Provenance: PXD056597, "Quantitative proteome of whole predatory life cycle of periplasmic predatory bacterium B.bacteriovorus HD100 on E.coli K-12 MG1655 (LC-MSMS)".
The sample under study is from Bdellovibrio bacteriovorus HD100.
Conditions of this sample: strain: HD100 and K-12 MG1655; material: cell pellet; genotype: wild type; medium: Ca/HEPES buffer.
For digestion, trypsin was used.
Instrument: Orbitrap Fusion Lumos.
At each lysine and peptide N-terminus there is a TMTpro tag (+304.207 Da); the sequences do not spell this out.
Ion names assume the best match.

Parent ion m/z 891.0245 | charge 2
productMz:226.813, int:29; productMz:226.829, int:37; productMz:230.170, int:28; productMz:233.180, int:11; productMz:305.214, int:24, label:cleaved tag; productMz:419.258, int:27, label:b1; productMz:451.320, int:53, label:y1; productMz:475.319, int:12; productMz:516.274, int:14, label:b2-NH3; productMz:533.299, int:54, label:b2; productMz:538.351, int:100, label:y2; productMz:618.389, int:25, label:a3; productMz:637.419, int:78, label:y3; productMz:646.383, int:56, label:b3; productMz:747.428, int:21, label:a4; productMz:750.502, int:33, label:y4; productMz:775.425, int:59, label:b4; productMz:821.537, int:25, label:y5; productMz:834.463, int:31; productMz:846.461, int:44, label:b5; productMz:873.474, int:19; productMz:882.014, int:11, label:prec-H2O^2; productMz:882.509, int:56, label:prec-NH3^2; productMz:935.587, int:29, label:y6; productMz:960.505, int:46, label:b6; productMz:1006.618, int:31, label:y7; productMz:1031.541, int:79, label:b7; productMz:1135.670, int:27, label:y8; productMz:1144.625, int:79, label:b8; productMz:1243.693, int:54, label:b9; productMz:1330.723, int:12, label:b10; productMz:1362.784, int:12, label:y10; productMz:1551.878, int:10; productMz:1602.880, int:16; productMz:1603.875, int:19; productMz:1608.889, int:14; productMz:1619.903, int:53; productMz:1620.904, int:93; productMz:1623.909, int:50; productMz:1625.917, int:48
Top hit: NNIEANAIVSK - secure
Modified residues: only the fixed ones
Matched intensity: 69%
Backbone bonds with an ion: 10 of 10
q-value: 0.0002
Protein match: General secretion pathway protein D (gspD, Q6MMM9)
Position in protein: 708-718
Species: Bdellovibrio bacteriovorus
Neutral mass: 1780.034 Da
Residues the ladder does not order: none